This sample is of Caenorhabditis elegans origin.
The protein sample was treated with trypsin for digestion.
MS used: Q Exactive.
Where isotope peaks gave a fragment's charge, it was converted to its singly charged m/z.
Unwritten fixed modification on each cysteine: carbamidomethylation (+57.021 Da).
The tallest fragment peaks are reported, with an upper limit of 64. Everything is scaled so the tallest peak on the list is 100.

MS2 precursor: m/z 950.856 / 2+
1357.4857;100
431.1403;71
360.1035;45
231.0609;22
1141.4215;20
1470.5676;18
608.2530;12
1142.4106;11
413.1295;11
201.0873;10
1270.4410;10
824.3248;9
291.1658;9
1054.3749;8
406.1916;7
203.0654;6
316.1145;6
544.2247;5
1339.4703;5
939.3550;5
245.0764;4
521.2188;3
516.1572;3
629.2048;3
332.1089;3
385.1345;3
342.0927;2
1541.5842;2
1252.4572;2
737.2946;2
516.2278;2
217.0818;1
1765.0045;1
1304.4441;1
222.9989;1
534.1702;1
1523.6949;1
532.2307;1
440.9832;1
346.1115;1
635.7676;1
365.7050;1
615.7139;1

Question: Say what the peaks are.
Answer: 291.1658 is y3, 406.1916 is y4, 521.2188 is y5, 608.2530 is y6, 737.2946 is y7, 824.3248 is y8, 939.3550 is y9, 1054.3749 is y10, 1141.4215 is y11, 1357.4857 is y13, 1470.5676 is y14, 231.0609 is b2, 360.1035 is b3, 431.1403 is b4, 544.2247 is b5, 1339.4703 is y13-H2O, 342.0927 is b3-H2O, 413.1295 is b4-H2O, 203.0654 is a2, 332.1089 is a3, 516.2278 is a5, 201.0873 is int(EA), 217.0818 is int(SE), 245.0764 is int(DE), 316.1145 is int(DEA)

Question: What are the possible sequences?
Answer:
1) DDEAISESDDSESDDGSK (almost certain)

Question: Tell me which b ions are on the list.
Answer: b2, b3, b4 and b5.